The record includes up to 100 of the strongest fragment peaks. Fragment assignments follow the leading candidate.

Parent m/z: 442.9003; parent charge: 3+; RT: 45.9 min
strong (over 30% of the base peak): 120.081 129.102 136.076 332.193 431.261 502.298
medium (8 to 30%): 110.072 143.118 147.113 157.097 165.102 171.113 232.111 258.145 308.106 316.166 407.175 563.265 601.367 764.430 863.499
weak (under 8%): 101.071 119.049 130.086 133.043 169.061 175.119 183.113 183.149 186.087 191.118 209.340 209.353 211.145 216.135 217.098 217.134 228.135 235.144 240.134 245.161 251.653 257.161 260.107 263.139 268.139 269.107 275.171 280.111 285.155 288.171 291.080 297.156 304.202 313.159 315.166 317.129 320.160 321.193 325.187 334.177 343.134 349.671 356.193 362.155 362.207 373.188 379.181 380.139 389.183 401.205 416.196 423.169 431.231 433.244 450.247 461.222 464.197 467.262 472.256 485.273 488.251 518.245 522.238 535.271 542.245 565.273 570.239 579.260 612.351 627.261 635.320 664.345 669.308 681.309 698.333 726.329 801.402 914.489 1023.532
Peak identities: y1+ = 147.11, y2+ = 275.17, y3+ = 332.19, y4+ = 431.26, y4++ = 216.14, y5+ = 502.30, y5++ = 251.65, y6+ = 601.37, y7+ = 764.43, y8+ = 863.50, y9+ = 1023.53, b2+ = 157.10, b4+ = 464.20, b5+ = 563.27, b6+ = 726.33, y1-NH3+ = 130.09, y2-H2O+ = 257.16, y2-NH3+ = 258.15, y3-NH3+ = 315.17, y5-NH3+ = 485.27, a2+ = 129.10, a5+ = 535.27, a6+ = 698.33, int VA-CO = 143.12, int VA = 171.11, int GQ = 186.09, int AVG = 228.14, int C(cam)V-CO = 232.11, int VY-CO = 235.14, int C(cam)V = 260.11, int VY = 263.14, int FC(cam)-CO = 280.11, int VGQ = 285.16, int FC(cam) = 308.11, int YVA = 334.18, int AVGQ = 356.19, int VYV = 362.21, int VFC(cam) = 407.18, int C(cam)VY = 423.17, int VYVA = 433.24, int C(cam)VYV = 522.24, int FC(cam)VY = 570.24, immonium Q = 101.07, immonium F = 120.08, immonium C(cam) = 133.04, immonium Y = 136.08
Call: GVFC(cam)VYVAVGQK
Match confidence: near certain, 99%
Also possible: -
Modifications: carbamidomethylation on C4; Chemical formula: C61H95N15O16S; Calculated mass: 1325.6802 Da; Bond coverage: 10 of 11; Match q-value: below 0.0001; Protein match: ATP synthase subunit alpha (atpA, Q0K5M5); Measured neutral mass: 1325.679 Da; Order not shown by the fragments: G1-V2

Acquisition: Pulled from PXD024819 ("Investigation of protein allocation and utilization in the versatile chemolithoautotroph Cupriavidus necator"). Sampled organism(s): Cupriavidus necator H16. Sample conditions: strain: H16 (DSM 428); genome: GCA_000009285.2; material: whole cells; setting: chemostat steady state; medium: minimal medium, ammonium limitation (fructose carbon source); dilution rate: 0.20 per hour. The protease used was trypsin. How were the spectra acquired? On Q Exactive HF, using HCD.